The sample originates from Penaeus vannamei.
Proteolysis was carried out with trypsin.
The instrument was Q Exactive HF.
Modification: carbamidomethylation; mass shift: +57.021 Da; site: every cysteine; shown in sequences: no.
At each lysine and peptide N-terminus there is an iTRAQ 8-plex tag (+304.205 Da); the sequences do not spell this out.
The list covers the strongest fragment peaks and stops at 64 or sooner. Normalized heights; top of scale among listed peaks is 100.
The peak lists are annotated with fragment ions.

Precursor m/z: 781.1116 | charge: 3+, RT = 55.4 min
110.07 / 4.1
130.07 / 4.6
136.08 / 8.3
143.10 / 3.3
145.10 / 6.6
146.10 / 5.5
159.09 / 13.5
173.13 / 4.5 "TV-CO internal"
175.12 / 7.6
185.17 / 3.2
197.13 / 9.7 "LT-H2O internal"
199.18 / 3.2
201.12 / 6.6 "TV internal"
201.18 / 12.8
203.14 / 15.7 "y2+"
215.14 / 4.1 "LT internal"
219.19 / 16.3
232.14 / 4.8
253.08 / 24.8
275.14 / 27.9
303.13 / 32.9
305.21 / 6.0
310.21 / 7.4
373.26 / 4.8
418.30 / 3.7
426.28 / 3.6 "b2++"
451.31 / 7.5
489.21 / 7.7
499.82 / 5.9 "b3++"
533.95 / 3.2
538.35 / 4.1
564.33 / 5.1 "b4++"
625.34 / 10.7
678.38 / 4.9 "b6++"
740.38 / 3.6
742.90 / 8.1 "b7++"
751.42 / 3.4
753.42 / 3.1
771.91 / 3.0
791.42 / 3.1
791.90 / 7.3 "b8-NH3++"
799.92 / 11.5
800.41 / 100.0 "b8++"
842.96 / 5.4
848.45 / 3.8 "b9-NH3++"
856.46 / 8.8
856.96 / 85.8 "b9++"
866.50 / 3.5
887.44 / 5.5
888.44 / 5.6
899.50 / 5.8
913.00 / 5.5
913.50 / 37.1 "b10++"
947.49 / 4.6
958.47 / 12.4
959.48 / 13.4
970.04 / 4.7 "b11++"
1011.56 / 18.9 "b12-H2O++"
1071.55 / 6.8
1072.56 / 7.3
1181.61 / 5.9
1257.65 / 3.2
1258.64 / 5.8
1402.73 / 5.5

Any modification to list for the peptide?
None to report.

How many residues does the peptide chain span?
15 residues in total.

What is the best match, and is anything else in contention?
NKFENNEDLLLTVLA (prob. 99%)

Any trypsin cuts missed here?
1 skipped, after K2.

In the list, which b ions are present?
b2, b3, b4, b6, b7, b8, b9, b10 and b11.

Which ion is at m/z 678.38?
Peak at m/z 678.38, assigned b6++: the first 6 residues (NKFENN), charge 2+.

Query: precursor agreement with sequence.
The calculated value is m/z 781.1123, and the resulting error is -0.9 ppm.